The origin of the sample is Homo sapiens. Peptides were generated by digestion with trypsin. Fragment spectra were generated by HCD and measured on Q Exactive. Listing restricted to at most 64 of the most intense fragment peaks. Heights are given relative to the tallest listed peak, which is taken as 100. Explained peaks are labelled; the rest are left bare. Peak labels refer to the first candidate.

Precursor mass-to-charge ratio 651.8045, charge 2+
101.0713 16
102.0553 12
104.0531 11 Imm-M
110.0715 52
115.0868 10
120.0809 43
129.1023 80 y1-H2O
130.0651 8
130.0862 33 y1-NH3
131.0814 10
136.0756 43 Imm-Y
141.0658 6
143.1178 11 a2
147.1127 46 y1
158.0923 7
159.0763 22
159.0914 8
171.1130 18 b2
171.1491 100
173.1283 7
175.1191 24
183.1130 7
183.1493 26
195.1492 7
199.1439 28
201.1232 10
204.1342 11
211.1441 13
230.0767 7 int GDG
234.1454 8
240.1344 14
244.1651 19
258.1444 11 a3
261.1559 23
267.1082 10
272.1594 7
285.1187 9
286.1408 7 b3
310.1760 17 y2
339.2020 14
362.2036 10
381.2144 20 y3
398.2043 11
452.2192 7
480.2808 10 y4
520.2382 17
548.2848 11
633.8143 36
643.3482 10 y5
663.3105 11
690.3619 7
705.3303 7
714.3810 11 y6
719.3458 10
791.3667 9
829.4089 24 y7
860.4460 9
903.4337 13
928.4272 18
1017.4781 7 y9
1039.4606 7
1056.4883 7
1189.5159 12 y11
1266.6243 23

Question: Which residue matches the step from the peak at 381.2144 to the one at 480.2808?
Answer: A gap of 99.0664 fits valine (V), residue mass 99.0684.

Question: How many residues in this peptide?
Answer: A total of 12 residues.

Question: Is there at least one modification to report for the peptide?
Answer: Yes, the peptide bears deamidation on N6.

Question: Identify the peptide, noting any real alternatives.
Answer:
1) IGDGMN(deam)AYVAYK - very high, 99%

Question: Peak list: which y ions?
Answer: y1, y2, y3, y4, y5, y6, y7, y9 and y11.

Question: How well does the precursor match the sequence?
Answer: From the calculated m/z, 651.8054, an error of -1.3 ppm follows.